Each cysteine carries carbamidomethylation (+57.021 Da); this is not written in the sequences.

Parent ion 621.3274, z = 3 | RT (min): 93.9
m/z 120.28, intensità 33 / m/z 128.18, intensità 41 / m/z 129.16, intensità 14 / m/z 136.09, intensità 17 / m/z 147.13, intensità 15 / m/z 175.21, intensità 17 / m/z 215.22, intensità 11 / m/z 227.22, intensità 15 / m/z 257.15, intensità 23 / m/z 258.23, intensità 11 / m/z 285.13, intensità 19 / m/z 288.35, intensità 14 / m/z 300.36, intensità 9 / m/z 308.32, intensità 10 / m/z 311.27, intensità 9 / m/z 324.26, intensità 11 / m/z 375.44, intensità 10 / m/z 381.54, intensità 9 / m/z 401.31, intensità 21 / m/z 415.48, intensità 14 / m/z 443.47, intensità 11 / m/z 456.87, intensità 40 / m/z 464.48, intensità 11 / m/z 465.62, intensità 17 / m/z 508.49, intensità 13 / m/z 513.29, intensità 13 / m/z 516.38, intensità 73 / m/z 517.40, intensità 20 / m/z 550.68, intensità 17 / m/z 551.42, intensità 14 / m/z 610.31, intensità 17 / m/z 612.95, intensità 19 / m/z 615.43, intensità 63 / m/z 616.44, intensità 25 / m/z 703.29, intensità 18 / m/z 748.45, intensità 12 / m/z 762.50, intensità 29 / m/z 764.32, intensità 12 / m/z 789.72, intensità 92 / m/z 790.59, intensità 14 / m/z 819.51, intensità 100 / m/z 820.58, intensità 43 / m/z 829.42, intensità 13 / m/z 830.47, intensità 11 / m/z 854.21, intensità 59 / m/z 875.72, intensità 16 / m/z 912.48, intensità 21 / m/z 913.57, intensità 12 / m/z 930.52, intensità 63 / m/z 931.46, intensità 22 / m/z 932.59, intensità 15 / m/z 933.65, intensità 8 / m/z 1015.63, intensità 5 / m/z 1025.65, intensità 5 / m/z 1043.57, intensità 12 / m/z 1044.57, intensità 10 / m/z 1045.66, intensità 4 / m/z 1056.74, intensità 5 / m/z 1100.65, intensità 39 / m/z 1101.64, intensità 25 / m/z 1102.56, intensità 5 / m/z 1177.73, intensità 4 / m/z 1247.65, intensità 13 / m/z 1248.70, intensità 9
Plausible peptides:
  [+42.0106]-LEGDRESTLGFVDLLR (probable)
PTMs: acetylation on the N-terminus; Elemental formula: C81H132N22O28; Calculated mass: 1860.9581 Da; Bonds covered: 12 of 15; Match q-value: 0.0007; Protein match: Ribulose bisphosphate carboxylase large chain (rbcL, O03042); Location: 335-350; Species: Arabidopsis thaliana; Precursor neutral mass: 1860.960 Da; Residues the ladder does not order: G3-D4, R5-S7
Annotation:
m/z 120.28, intensità 33 [F immonium] / m/z 128.18, intensità 41 [a1] / m/z 129.16, intensità 14 [?] / m/z 136.09, intensità 17 [?] / m/z 147.13, intensità 15 [?] / m/z 175.21, intensità 17 [y1] / m/z 215.22, intensità 11 [?] / m/z 227.22, intensità 15 [?] / m/z 257.15, intensità 23 [a2] / m/z 258.23, intensità 11 [?] / m/z 285.13, intensità 19 [b2] / m/z 288.35, intensità 14 [y2] / m/z 300.36, intensità 9 [?] / m/z 308.32, intensità 10 [y5 2+] / m/z 311.27, intensità 9 [?] / m/z 324.26, intensità 11 [b3-H2O] / m/z 375.44, intensità 10 [?] / m/z 381.54, intensità 9 [?] / m/z 401.31, intensità 21 [y3] / m/z 415.48, intensità 14 [b7 2+] / m/z 443.47, intensità 11 [?] / m/z 456.87, intensità 40 [b8-H2O 2+] / m/z 464.48, intensità 11 [?] / m/z 465.62, intensità 17 [b8 2+] / m/z 508.49, intensità 13 [y9-H2O 2+] / m/z 513.29, intensità 13 [b9-H2O 2+] / m/z 516.38, intensità 73 [y4] / m/z 517.40, intensità 20 [?] / m/z 550.68, intensità 17 [b10 2+] / m/z 551.42, intensità 14 [?] / m/z 610.31, intensità 17 [?] / m/z 612.95, intensità 19 [?] / m/z 615.43, intensità 63 [y5] / m/z 616.44, intensità 25 [y5 13C] / m/z 703.29, intensità 18 [y12 2+] / m/z 748.45, intensità 12 [?] / m/z 762.50, intensità 29 [y6] / m/z 764.32, intensità 12 [?] / m/z 789.72, intensità 92 [y14 2+] / m/z 790.59, intensità 14 [?] / m/z 819.51, intensità 100 [y7] / m/z 820.58, intensità 43 [y7 13C] / m/z 829.42, intensità 13 [b7] / m/z 830.47, intensità 11 [?] / m/z 854.21, intensità 59 [y15 2+] / m/z 875.72, intensità 16 [?] / m/z 912.48, intensità 21 [b8-H2O] / m/z 913.57, intensità 12 [b8-H2O 13C] / m/z 930.52, intensità 63 [b8] / m/z 931.46, intensità 22 [b8 13C] / m/z 932.59, intensità 15 [?] / m/z 933.65, intensità 8 [?] / m/z 1015.63, intensità 5 [y9-H2O] / m/z 1025.65, intensità 5 [b9-H2O] / m/z 1043.57, intensità 12 [b9] / m/z 1044.57, intensità 10 [b9 13C] / m/z 1045.66, intensità 4 [?] / m/z 1056.74, intensità 5 [?] / m/z 1100.65, intensità 39 [b10] / m/z 1101.64, intensità 25 [b10 13C] / m/z 1102.56, intensità 5 [?] / m/z 1177.73, intensità 4 [?] / m/z 1247.65, intensità 13 [b11] / m/z 1248.70, intensità 9 [b11 13C]

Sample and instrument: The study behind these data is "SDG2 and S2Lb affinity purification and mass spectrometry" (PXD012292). This one is from Arabidopsis thaliana. Sample conditions: material: seedlings; time: 10 days old. The proteins were cleaved with trypsin. Instrument of acquisition: Orbitrap Fusion. Fragment m/z values are accurate only to about 0.5.